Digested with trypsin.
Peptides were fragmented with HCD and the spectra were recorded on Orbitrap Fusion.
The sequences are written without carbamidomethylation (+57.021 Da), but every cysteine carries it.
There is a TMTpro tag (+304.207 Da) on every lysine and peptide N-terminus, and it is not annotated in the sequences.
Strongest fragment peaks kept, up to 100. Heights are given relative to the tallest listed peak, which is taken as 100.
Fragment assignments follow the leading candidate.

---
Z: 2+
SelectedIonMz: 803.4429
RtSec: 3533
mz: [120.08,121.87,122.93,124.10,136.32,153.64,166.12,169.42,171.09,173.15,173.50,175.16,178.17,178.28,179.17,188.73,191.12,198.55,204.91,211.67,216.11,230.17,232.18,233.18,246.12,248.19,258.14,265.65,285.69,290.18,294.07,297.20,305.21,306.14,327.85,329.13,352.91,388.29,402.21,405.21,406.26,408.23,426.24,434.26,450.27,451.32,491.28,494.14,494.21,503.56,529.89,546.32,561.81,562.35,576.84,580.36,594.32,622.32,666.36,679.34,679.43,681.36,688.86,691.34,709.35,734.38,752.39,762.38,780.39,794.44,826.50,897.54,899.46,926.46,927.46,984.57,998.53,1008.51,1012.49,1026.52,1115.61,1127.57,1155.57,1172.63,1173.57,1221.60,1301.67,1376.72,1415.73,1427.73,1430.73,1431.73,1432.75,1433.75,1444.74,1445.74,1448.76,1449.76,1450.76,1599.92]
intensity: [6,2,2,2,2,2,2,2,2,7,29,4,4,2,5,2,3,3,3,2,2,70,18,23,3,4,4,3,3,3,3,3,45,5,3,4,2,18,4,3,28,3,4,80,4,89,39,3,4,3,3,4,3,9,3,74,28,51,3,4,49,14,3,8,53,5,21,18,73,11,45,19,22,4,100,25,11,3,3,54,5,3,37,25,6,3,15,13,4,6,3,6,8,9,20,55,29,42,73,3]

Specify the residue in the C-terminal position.
K (lysine).

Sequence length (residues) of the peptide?
Residues: 9.

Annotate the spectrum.
imm(F): 120.08
whole tag: 305.21
internal SAF: 306.14
internal SAFV: 405.21
a1: 406.26
b1: 434.26
y1: 451.32
b2: 491.28
y2-H2O: 562.35
y2: 580.36
a3: 594.32
b3: 622.32
y3: 679.43
a4: 681.36
b4-H2O: 691.34
b4: 709.35
a5: 752.39
b5-H2O: 762.38
b5: 780.39
precursor-H2O 2+: 794.44
y4: 826.50
y5: 897.54
a6: 899.46
b6: 927.46
y6: 984.57
a7: 998.53
b7-H2O: 1008.51
b7: 1026.52
y7: 1115.61
a8: 1127.57
b8: 1155.57
y8: 1172.63

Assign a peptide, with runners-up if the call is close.
EGMSAFVEK, secure, 99%

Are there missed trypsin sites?
Missed cleavages: none.